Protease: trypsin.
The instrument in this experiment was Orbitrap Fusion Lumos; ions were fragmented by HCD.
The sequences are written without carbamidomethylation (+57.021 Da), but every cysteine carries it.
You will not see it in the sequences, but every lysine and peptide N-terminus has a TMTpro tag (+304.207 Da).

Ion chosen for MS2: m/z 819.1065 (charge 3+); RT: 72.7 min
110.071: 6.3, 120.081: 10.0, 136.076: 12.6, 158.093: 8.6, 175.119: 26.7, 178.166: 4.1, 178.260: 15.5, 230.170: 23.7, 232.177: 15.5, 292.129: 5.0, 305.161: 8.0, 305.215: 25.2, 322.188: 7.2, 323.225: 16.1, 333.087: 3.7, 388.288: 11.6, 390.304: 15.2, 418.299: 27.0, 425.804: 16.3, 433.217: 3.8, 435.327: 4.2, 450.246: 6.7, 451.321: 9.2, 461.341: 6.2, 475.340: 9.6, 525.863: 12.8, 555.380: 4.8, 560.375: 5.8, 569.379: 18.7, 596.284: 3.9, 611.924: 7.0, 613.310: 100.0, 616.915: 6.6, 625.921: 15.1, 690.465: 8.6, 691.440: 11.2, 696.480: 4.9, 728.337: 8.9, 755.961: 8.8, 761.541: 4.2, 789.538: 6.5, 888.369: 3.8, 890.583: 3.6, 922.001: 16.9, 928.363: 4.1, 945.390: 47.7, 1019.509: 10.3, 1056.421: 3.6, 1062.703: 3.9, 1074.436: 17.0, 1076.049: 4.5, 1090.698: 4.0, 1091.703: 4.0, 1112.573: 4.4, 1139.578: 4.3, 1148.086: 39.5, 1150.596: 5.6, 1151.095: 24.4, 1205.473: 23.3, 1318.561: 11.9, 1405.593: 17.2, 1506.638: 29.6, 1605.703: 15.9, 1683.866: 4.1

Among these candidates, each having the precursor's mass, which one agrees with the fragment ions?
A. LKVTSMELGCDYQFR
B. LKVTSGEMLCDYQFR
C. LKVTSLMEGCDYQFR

C. Matches (b and y ions) = 19 for A, 17 for B and 23 for C.

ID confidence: 99%
Ions assigned: y1 175.119 | y2 322.188 | y3 450.246 | y4 613.310 | y5 728.337 | y6 888.369 | y7 945.390 | y8 1074.436 | y9 1205.473 | y10 1318.561 | y11 1405.593 | y12 1506.638 | y13 1605.703 | y14++ 1019.509 | b1 418.299 | b2++ 425.804 | b3++ 475.340 | b4++ 525.863 | b5++ 569.379 | b6++ 625.921 | b7++ 691.440 | b8++ 755.961 | b11++ 922.001 | y1-NH3 158.093 | y2-NH3 305.161 | y3-NH3 433.217 | y4-NH3 596.284 | y7-NH3 928.363 | y8-H2O 1056.421 | b5-H2O++ 560.375 | b6-H2O++ 616.915 | a1 390.304 | YQ internal 292.129 | GCD internal 333.087 | imm. F 120.081 | imm. Y 136.076 | tag ion 305.215